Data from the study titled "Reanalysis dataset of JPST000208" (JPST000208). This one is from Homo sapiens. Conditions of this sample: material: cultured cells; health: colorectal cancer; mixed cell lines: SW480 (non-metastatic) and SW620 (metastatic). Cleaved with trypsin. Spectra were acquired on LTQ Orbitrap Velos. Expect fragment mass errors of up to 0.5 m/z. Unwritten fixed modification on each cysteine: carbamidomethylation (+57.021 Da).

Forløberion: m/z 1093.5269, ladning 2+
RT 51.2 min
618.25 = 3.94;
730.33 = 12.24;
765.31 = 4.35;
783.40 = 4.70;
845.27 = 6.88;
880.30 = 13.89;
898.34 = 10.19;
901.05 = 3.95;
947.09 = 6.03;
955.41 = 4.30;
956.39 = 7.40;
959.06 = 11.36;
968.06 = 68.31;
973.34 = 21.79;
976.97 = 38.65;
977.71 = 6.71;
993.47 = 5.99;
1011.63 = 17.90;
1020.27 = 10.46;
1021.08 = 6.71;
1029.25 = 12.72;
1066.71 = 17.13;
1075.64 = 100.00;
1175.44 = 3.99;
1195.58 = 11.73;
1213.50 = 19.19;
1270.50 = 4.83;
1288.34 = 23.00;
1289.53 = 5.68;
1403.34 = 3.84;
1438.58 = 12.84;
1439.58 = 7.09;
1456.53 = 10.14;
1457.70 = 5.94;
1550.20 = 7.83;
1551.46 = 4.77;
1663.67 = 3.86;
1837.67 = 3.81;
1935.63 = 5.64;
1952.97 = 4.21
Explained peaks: [(730.33, "y6"), (845.27, "y7 +D"), (973.34, "y8 +K"), (1175.44, "y10 +SD"), (1288.34, "y11 +L"), (1403.34, "y12 +D"), (1663.67, "y14 +LF"), (901.05, "y15++ +H"), (1029.25, "y17++ +KQ"), (783.40, "b6"), (898.34, "b7 +D"), (1011.63, "b8 +L"), (1213.50, "b10 +SD"), (1456.53, "b12 +KD"), (1837.67, "b15 +SFF"), (1952.97, "b16 +D"), (976.97, "b16++"), (955.41, "y8-H2O"), (956.39, "y8-NH3"), (1270.50, "y11-H2O"), (618.25, "b5-H2O"), (765.31, "b6-H2O"), (880.30, "b7-H2O"), (993.47, "b8-H2O"), (1195.58, "b10-H2O"), (1438.58, "b12-H2O"), (1935.63, "b16-NH3"), (968.06, "b16-H2O++"), (1289.53, "y11 iso1"), (1457.70, "b12 iso1")]
Peptide call: EKQHLFDLSDKDSFFDSK
Probability: 99%
Formula: C98H144N24O33 | Theoretical neutral mass: 2185.0328 Da | Precursor error: +3.0 ppm | Matched intensity: 67% | Protein: Anoctamin-1 (ANO1, Q5XXA6) | Position in protein: 227-244 | Observed mass: 2185.039 Da | Residues whose order the peaks leave open: K2-Q3, L5-F6, S9-D10, S13-F15, S17-K18